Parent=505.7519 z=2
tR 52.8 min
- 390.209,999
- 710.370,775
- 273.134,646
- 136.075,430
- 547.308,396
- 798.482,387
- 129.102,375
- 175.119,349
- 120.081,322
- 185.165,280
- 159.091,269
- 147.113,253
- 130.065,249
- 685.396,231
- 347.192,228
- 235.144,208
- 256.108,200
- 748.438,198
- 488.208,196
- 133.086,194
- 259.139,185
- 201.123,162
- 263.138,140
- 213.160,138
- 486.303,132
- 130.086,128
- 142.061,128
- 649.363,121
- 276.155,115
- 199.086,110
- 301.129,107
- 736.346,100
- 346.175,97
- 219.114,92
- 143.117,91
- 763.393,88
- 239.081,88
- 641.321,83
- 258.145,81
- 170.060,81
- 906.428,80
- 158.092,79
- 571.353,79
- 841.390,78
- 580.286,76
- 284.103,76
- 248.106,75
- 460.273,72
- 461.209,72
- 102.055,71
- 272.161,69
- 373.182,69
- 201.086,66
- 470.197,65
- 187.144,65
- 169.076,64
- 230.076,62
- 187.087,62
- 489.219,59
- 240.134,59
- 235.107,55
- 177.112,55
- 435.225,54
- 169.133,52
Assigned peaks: 147.113 is y1 +K; 276.155 is y2 +E; 347.192 is y3 +A; 460.273 is y4 +L; 547.308 is y5 +S; 710.370 is y6 +Y; 301.129 is b2 +NW; 129.102 is y1-H2O; 130.086 is y1-NH3; 258.145 is y2-H2O; 284.103 is b2-NH3; 273.134 is a2; 272.161 is int. SLA; 435.225 is int. YSLA; 102.055 is imm E; 136.075 is imm Y; 159.091 is imm W
Peptide: NWYSLAEK
Certainty: 99%
Chemical formula: C47H67N11O14
Explained intensity: 37%
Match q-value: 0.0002
Organism: Vibrio cholerae
Precursor neutral mass: 1009.489 Da

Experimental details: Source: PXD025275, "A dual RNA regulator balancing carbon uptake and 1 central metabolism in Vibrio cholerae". The sample material stems from Vibrio cholerae O1 biovar El Tor str. N16961. Sample conditions: material: cell lysate immunoprecipitate; genotype: wild type with SPA-tagged vcdP over-expression plasmid; treatment: anti-FLAG pull-down; medium: LB; time: mid-log phase. Digestion was done with trypsin. Mass spectrometer: Q Exactive Plus. Fragmentation method: HCD.